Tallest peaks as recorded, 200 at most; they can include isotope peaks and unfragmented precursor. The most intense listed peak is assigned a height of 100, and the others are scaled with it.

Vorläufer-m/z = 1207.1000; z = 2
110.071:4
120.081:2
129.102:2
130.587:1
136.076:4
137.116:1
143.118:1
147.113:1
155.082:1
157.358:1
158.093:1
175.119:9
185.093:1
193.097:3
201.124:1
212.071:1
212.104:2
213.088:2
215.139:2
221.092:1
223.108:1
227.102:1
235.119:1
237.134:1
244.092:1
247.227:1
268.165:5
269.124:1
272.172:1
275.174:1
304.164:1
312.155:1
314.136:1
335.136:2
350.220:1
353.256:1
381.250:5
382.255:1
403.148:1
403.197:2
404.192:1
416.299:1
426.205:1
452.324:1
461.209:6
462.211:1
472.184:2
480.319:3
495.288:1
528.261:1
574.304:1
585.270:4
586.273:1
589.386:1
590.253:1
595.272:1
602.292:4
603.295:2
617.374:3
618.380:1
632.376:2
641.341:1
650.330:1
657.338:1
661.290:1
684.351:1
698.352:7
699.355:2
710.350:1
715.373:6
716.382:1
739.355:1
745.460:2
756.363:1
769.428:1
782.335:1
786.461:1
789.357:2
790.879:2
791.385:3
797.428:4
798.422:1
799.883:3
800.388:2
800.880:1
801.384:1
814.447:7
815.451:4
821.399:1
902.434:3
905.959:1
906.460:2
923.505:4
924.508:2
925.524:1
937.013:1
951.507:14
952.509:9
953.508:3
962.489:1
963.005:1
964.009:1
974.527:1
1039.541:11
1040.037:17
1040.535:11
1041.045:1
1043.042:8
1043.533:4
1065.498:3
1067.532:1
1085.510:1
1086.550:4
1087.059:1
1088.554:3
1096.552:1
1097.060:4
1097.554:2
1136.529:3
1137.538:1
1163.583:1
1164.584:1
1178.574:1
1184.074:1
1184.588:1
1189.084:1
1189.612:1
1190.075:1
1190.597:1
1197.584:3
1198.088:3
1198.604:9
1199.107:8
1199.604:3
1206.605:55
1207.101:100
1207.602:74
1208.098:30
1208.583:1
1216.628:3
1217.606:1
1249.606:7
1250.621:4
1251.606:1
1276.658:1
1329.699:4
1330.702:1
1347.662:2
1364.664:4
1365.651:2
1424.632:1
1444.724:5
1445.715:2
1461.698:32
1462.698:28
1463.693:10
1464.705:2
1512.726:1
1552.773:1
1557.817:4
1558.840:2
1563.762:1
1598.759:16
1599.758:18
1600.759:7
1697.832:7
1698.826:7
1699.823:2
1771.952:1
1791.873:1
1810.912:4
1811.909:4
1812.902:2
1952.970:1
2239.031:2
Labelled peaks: {"1207.101": "precursor(2+) 13C", "1207.602": "precursor(2+) 13C2", "1206.605": "precursor(2+)", "1461.698": "y14", "1208.098": "precursor(2+) 13C3", "1462.698": "y14 13C", "1599.758": "y15 13C", "1040.037": "y20(2+) 13C", "1598.759": "y15", "951.507": "b9", "1040.535": "y20(2+) 13C2", "1039.541": "y20(2+)", "1463.693": "y14 13C2", "952.509": "b9 13C", "175.119": "y1", "1698.826": "y16 13C", "814.447": "b8", "1600.759": "y15 13C2", "698.352": "b7-NH3", "1697.832": "y16", "1249.606": "y12", "461.209": "y5", "715.373": "b7", "381.250": "PGLL internal", "268.165": "PGL internal", "1250.621": "y12 13C", "110.071": "immonium H", "602.292": "b6", "815.451": "b8 13C", "1811.909": "y17 13C", "1810.912": "y17", "585.270": "b6-NH3", "923.505": "a9", "136.076": "immonium Y", "1329.699": "b13-H2O", "1097.060": "y21(2+) 13C", "797.428": "b8-NH3", "1364.664": "y13", "1065.498": "y10", "480.319": "PGLLV internal", "1198.088": "precursor-H2O(2+) 13C", "953.508": "b9 13C2", "617.374": "PGLLVH internal", "1136.529": "y11", "799.883": "y15(2+)", "791.385": "y15-H2O(2+) 13C", "902.434": "y9", "193.097": "a2", "1197.584": "precursor-H2O(2+)", "699.355": "b7-NH3 13C", "335.136": "b3", "790.879": "y15-H2O(2+)", "212.104": "NP internal", "213.088": "PD internal", "1699.823": "y16 13C2", "789.357": "y8", "800.388": "y15(2+) 13C", "1097.554": "y21(2+) 13C2", "906.460": "y17(2+) 13C", "924.508": "a9 13C", "603.295": "b6 13C", "1464.705": "y14 13C3", "1812.902": "y17 13C2", "472.184": "b5-NH3", "1276.658": "b12", "1041.045": "y20(2+) 13C3", "462.211": "y5 13C", "155.082": "PG internal", "1164.584": "b11 13C", "1330.702": "b13-H2O 13C", "962.489": "y18(2+)", "1163.583": "b11", "1096.552": "y21(2+)", "716.382": "b7 13C", "235.119": "HP internal", "221.092": "b2", "404.192": "y4", "1137.538": "y11 13C", "350.220": "LVH internal", "590.253": "y6", "905.959": "y17(2+)", "237.134": "VH internal", "586.273": "b6-NH3 13C", "269.124": "NPG internal", "661.290": "y7", "244.092": "EGG internal", "185.093": "PD-CO internal", "618.380": "PGLLVH internal 13C", "158.093": "y1-NH3", "382.255": "PGLL internal 13C"}
Rank 1: GYNPGLLVHPDLAYLQAEGGGDR isolated at M+1 (0.90)
Mods: none
Molecular formula: C107H162N30O34
Calculated monoisotopic mass: 2411.1870 Da
Matched intensity: 84%
Measured neutral mass: 2412.185 Da (M+1 peak)
Order not shown by the fragments: G1-Y2, P4-G5, G20-D22

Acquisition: The sample was taken from Homo sapiens. Conditions of this sample: material: formalin-fixed paraffin-embedded tumor tissue; clinical group: diffuse large B-cell lymphoma; mixed: patient tumor and super-SILAC cell line standard; extract: tryptic peptides, strong anion exchange fractionation. Cleaved with trypsin. Fragmentation | HCD.